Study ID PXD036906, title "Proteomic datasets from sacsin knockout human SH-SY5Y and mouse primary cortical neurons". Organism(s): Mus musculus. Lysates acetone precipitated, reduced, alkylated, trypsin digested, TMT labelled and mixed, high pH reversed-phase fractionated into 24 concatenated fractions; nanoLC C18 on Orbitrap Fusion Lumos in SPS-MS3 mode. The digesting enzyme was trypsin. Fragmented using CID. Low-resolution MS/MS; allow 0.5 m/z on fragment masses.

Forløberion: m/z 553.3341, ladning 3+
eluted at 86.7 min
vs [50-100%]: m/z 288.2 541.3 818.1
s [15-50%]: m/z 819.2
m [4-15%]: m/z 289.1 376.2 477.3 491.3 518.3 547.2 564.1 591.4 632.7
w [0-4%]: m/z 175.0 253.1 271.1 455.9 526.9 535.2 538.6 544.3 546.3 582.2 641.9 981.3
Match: (tmt)-LQPGDVAAISTK(tmt) (high, 90%)
Modifications: a TMT 6/10/11-plex tag on the N-terminus and a TMT 6/10/11-plex tag on K12 | Formula: C68[13C]8H130N16[15N]2O22 | Monoisotopic mass: 1656.9816 Da | Backbone bonds with an ion: 4 of 11 | Measured neutral mass: 1656.980 Da | Residues the ladder does not order: L1-A8
Fragment annotation: 376.2 = y1, 477.3 = y2, 491.3 = b8²⁺, 538.6 = b9-H2O²⁺, 564.1 = y3, 591.4 = b10²⁺, 632.7 = b11-H2O²⁺, 641.9 = b11²⁺, 981.3 = b8